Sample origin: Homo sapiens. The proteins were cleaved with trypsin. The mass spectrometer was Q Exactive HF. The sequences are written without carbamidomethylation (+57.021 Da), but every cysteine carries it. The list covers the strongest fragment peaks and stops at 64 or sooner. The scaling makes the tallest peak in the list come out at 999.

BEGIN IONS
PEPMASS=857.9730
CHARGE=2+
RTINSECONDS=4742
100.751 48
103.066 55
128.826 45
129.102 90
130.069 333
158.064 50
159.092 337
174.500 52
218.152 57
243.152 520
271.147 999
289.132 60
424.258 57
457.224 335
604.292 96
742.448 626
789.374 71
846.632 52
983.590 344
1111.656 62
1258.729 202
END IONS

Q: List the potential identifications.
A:
1. (+26)-MLWFQGAIPAAIATAK - 0.85

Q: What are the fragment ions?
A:
271.147,b2
742.448,y8
243.152,a2
983.590,y11
159.092,immonium W
457.224,b3
130.069,a1
1258.729,y13
604.292,b4
129.102,y1-18
789.374,b6
1111.656,y12
424.258,PAAIA internal
218.152,y2
158.064,b1

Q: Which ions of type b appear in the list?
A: b1, b2, b3, b4 and b6.

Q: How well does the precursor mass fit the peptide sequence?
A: Since the calculated m/z is 857.9711, the error works out to +2.2 ppm.

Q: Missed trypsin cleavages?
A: Missed sites: 0.